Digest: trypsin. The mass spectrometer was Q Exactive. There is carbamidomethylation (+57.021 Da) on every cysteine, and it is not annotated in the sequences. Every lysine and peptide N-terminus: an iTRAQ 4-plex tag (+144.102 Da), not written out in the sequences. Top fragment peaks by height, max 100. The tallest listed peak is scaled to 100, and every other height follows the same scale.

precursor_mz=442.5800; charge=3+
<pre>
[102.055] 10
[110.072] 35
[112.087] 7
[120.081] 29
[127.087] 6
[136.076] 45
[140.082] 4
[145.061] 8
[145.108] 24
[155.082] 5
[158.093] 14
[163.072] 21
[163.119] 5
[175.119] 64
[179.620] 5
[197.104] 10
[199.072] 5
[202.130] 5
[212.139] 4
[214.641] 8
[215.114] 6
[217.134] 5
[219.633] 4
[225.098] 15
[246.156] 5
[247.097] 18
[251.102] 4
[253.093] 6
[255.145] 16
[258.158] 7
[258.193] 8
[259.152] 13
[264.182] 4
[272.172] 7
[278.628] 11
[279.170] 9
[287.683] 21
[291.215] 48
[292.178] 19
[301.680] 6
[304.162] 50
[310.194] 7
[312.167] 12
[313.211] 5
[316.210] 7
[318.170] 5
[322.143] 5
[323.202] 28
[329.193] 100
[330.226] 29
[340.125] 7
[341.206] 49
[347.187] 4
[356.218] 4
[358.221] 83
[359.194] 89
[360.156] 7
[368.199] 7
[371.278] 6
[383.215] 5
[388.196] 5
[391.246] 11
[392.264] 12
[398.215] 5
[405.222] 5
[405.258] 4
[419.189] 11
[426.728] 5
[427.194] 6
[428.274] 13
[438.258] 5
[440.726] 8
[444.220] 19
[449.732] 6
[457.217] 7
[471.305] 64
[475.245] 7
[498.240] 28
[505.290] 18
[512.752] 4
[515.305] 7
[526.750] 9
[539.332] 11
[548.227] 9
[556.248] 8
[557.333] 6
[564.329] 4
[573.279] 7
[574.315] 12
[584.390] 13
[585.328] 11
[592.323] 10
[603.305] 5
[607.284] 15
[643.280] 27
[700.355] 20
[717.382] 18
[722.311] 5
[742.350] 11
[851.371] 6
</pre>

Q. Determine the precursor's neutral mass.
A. 1324.718 Da, from (m/z − 1.00728) × 3.

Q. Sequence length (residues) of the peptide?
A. Residue count: 11.

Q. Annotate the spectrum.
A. 102.055 Imm-E | 110.072 Imm-H | 112.087 Imm-R-17 | 145.108 intact tag | 158.093 y1-17 | 175.119 y1 | 202.130 b1 | 259.152 b2 | 278.628 y4(2+) | 304.162 y2 | 322.143 y5(2+) | 330.226 a3 | 340.125 int. SHD | 358.221 b3 | 419.189 y3 | 471.305 b4 | 556.248 y4 | 584.390 b5 | 643.280 y5 | 742.350 y6

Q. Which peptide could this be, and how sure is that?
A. GGVILVSHDER
Assignment confidence: near certain

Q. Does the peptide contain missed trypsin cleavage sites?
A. Zero.